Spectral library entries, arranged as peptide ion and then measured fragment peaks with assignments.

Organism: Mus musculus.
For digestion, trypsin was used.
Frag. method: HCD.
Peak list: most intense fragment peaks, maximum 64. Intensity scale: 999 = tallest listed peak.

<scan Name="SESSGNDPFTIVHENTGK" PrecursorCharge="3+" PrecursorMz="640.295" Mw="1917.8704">
<mz>110.072 120.081 126.055 129.102 133.072 136.076 145.072 147.113 154.050 159.092 171.077 172.072 189.087 204.135 217.082 217.134 245.128 253.130 328.166 373.170 374.131 385.169 419.226 445.202 457.202 461.165 529.233 548.268 560.281 622.328 685.327 784.394 897.482 998.526 1145.597 1242.650</mz>
<intensity>67 71 253 298 78 82 85 71 318 71 345 72 999 83 768 87 75 75 72 79 87 116 136 81 90 89 112 248 121 115 568 417 250 378 124 347</intensity>
<ion>"H immonium" "F immonium" "" "y1-18" "" "" "" "y1" "" "" "" "int GN" "a2" "y2" "b2" "int PF-28" "int PF" "" "" "" "int SGND" "" "y4" "" "" "" "" "y5" "" "" "y6" "y7" "y8" "y9" "y10" "y11"</ion>
</scan>
How sure: 99%

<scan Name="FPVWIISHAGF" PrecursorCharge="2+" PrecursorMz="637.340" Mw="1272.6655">
<mz>101.060 103.076 110.072 117.092 120.081 129.103 131.071 133.086 145.086 147.102 154.123 155.100 157.134 159.092 166.087 169.134 170.118 171.149 175.097 177.104 177.112 189.112 195.123 197.128 209.104 215.128 217.134 221.139 223.108 225.098 239.149 245.129 272.176 279.207 283.175 286.155 296.136 300.171 307.238 327.202 338.183 344.197 383.207 409.220 431.204 451.266 490.771 496.292 502.281 518.237 522.307 530.278 631.321 680.387 708.385 718.401 744.406 765.406 807.455 825.465 843.481 905.519 930.484 1029.551</mz>
<intensity>85 94 183 34 244 14 56 999 76 16 74 15 16 66 55 229 14 95 19 19 312 37 17 113 46 14 190 48 15 69 21 243 22 13 21 22 51 43 22 16 35 56 85 48 111 17 14 21 42 117 20 21 126 13 58 13 98 16 18 18 15 15 128 48</intensity>
<ion>"" "" "H immonium" "" "F immonium" "" "" "" "" "" "" "" "" "W immonium" "y1" "" "" "" "" "" "" "" "" "" "" "" "a2" "" "y2" "" "" "b2" "" "" "" "" "int SHA" "" "" "" "int ISH" "b3" "int PVW" "int ISHA" "y4" "int IISH" "b8(2+)" "int PVWI" "a4" "y5" "" "b4" "y6" "" "" "" "y7" "" "" "b7-18" "b7" "" "y8" "y9"</ion>
</scan>
How sure: 99%

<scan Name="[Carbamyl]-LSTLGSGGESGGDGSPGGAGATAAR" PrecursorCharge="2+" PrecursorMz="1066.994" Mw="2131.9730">
<mz>100.462 129.102 157.097 175.119 226.118 244.129 246.156 266.150 283.140 284.160 299.171 309.156 313.113 317.193 327.166 341.182 345.177 359.192 388.146 418.241 440.250 457.168 458.260 467.226 475.180 485.236 489.279 497.271 501.229 515.282 542.185 546.299 588.267 617.337 641.326 653.290 671.299 674.357 686.237 689.309 704.249 731.379 810.425 811.416 828.432 830.292 838.869 848.301 915.464 972.485 1026.411 1087.510 1131.455 1144.532 1149.471 1201.555 1270.572 1288.587 1417.630 1474.653 1531.671 1618.699 1657.715 1675.731</mz>
<intensity>13 65 123 108 47 15 80 18 29 48 29 240 13 70 410 32 113 29 14 113 230 15 82 15 15 28 18 16 13 80 13 169 14 54 16 41 34 77 31 46 56 48 13 13 999 17 15 47 110 365 13 79 33 125 16 260 31 381 70 122 164 74 42 222</intensity>
<ion>"" "a1" "b1" "y1" "b2-18" "b2" "y2" "" "int PGGA" "" "" "" "" "y3" "b3-18" "" "b3" "int STLG" "" "y4" "b4-18" "" "b4" "" "" "" "y5" "b5-18" "" "b5" "" "y6" "" "y7" "b7-18" "" "" "y8" "" "" "" "y9" "y10-18" "" "y10" "" "" "" "y11" "y12" "" "y13" "" "y14" "" "y15" "y16-18" "y16" "y17" "y18" "y19" "y20" "y21-18" "y21"</ion>
</scan>
How sure: 85%

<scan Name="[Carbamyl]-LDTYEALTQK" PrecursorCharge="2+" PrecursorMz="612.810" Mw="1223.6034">
<mz>101.072 110.072 120.081 129.102 130.086 136.076 147.113 154.123 157.097 157.134 171.149 189.087 212.140 215.138 226.793 229.118 230.114 237.124 240.135 257.161 258.144 265.118 272.124 272.160 275.172 284.172 312.155 355.161 365.254 373.172 376.219 381.146 397.209 409.231 426.296 489.303 492.343 560.343 569.255 655.343 689.386 768.428 852.447 881.507 952.545 953.489 997.519 1050.511 1068.524</mz>
<intensity>54 251 62 999 112 270 194 79 615 55 260 65 410 58 87 231 63 109 62 75 180 82 216 58 100 69 86 231 107 87 473 78 66 80 86 204 237 360 102 101 420 113 288 64 68 189 87 70 192</intensity>
<ion>"Q immonium" "" "" "a1" "y1-17" "Y immonium" "y1" "" "b1" "" "" "" "" "int LT" "" "" "int TQ" "int TY-28" "" "y2-18" "y2-17" "int TY" "b2" "y5-17(2+)" "y2" "" "" "b3-18" "" "b3" "y3" "" "" "" "" "y4" "" "y5" "" "" "y6" "" "y7" "" "" "y8" "" "y9-18" "y9"</ion>
</scan>
How sure: 90%

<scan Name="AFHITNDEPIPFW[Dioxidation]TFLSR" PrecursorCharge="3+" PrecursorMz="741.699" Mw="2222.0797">
<mz>110.072 113.407 116.071 120.081 129.102 133.086 136.076 140.107 154.123 156.102 157.134 168.138 170.118 171.149 172.133 175.119 183.149 185.165 188.128 196.133 214.144 217.134 227.103 243.134 245.127 271.164 279.206 293.223 295.202 299.197 307.237 309.217 313.211 323.233 324.217 327.227 333.253 337.211 337.248 339.228 341.243 354.276 355.257 356.172 367.258 400.280 401.284 463.197 469.255 520.376 522.302 543.274 553.397 554.399 570.304 623.349 799.374 824.394 841.418 900.420 928.416 988.490 1085.541 1085.674</mz>
<intensity>75 31 31 48 47 103 37 126 262 37 179 41 178 757 40 39 122 127 43 104 390 167 48 81 39 30 38 76 34 45 149 84 107 143 35 236 33 35 38 42 335 34 143 252 35 312 319 33 122 32 37 201 186 418 47 109 155 103 130 92 464 191 999 34</intensity>
<ion>"H immonium" "" "" "F immonium" "" "" "" "" "" "" "" "" "" "" "" "y1" "" "" "" "" "" "" "" "" "y2-17" "" "" "" "" "" "" "" "" "" "" "" "" "" "" "" "" "" "" "b3" "" "" "" "int PFW[Dioxidation]" "b4" "" "y4" "y8(2+)" "" "" "b5" "y5" "b7" "y6-17" "y6" "a8" "b8" "y7" "y8" ""</ion>
</scan>
How sure: 90%